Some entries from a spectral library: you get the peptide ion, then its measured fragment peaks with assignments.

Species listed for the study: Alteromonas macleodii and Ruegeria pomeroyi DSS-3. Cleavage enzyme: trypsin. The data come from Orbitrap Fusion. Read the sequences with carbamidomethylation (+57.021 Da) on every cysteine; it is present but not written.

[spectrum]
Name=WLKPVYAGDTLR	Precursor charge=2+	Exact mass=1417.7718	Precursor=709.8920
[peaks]
moz=159.091, rel_int=5, assignment=immonium W
moz=169.097, rel_int=3
moz=169.133, rel_int=5, assignment=PV-CO internal
moz=170.060, rel_int=3
moz=173.128, rel_int=4
moz=175.119, rel_int=11, assignment=y1
moz=187.087, rel_int=3
moz=187.107, rel_int=5
moz=193.108, rel_int=4
moz=197.128, rel_int=5, assignment=PV internal
moz=200.143, rel_int=6
moz=201.123, rel_int=4
moz=215.102, rel_int=11
moz=215.138, rel_int=4, assignment=TL internal
moz=227.102, rel_int=3
moz=227.154, rel_int=3
moz=240.134, rel_int=3
moz=242.186, rel_int=7, assignment=LK internal
moz=244.129, rel_int=4
moz=255.149, rel_int=16
moz=258.144, rel_int=2
moz=269.106, rel_int=5
moz=272.124, rel_int=21
moz=272.175, rel_int=33, assignment=a2
moz=283.144, rel_int=4
moz=300.170, rel_int=10, assignment=b2
moz=316.150, rel_int=3
moz=325.187, rel_int=7
moz=343.196, rel_int=6
moz=355.160, rel_int=4
moz=360.190, rel_int=3, assignment=PVY internal
moz=373.171, rel_int=2
moz=387.269, rel_int=3
moz=389.250, rel_int=12, assignment=y3
moz=404.250, rel_int=5
moz=411.237, rel_int=3, assignment=b3-NH3
moz=450.246, rel_int=2
moz=454.227, rel_int=2
moz=496.263, rel_int=4, assignment=y9^2+
moz=502.298, rel_int=3
moz=551.312, rel_int=3
moz=551.802, rel_int=3, assignment=y10-NH3^2+
moz=560.311, rel_int=12, assignment=y10^2+
moz=561.302, rel_int=4, assignment=y5
moz=567.317, rel_int=2
moz=616.219, rel_int=5
moz=632.336, rel_int=6, assignment=y6
moz=729.304, rel_int=3
moz=730.378, rel_int=2
moz=731.378, rel_int=3
moz=795.398, rel_int=11, assignment=y7
moz=845.403, rel_int=5
moz=846.405, rel_int=6
moz=877.409, rel_int=4
moz=894.469, rel_int=6, assignment=y8
moz=944.472, rel_int=3
moz=945.478, rel_int=5
moz=973.506, rel_int=2, assignment=y9-H2O
moz=974.482, rel_int=3
moz=991.519, rel_int=100, assignment=y9
moz=1045.513, rel_int=7
moz=1046.521, rel_int=12
moz=1119.617, rel_int=10, assignment=y10
moz=1128.512, rel_int=2
Est. probability: 0.99